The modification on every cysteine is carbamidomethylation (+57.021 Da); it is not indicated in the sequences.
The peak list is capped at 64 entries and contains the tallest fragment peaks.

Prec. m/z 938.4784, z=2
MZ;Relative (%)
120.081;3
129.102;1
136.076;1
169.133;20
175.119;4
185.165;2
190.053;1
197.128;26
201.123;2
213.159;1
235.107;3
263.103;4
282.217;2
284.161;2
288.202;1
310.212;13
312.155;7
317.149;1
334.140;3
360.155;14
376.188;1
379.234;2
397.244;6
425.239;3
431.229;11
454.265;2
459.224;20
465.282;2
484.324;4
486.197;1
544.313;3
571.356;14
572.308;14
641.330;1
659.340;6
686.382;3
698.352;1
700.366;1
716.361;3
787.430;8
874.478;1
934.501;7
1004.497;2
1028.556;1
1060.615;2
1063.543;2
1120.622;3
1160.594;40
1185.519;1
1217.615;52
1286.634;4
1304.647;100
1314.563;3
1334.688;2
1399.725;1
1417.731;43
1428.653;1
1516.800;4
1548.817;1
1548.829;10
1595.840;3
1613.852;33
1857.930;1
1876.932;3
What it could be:
#1 FDPVISGPEFTDSPVLR - very strong
Modifications: none
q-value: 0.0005
Source protein: Flowering time control protein FPA-like isoform X1 (LOC107763232, A0A1S3XB73)
Observed mass: 1874.942 Da
Order not fixed by the main ion series: F1-D2, P14-V15
Fragment matches: 120.081 imm(F); 169.133 int(PV-28); 175.119 y1; 185.165 int(VI-28); 197.128 int(PV); 201.123 int(IS); 213.159 int(VI); 235.107 a2; 263.103 b2; 284.161 int(SPV); 288.202 y2; 310.212 int(PVI); 312.155 int(DPV); 360.155 b3; 397.244 int(PVIS); 425.239 int(DPVI); 431.229 a4; 454.265 int(PVISG); 459.224 b4; 484.324 y4; 544.313 a5; 571.356 y5; 572.308 b5; 641.330 b6-18; 659.340 b6; 686.382 y6; 698.352 b7-18; 700.366 y13-18^2+; 716.361 b7; 787.430 y7; 934.501 y8; 1063.543 y9; 1160.594 y10; 1217.615 y11; 1286.634 y12-18; 1304.647 y12; 1399.725 y13-18; 1417.731 y13; 1516.800 y14; 1595.840 y15-18; 1613.852 y15

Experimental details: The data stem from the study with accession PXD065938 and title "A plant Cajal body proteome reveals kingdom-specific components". Sample origin: Nicotiana benthamiana. Conditions of this sample: material: leaf nuclear fractions and isolated Cajal bodies; extract: fluorescence-activated sorted nuclei and particles, crosslink reversed; method: label-free, Orbitrap Exploris 480, top20 HCD; pooled peak list. The digest was prepared with trypsin. Fragments with a clear isotope pattern were recalculated as singly charged ions.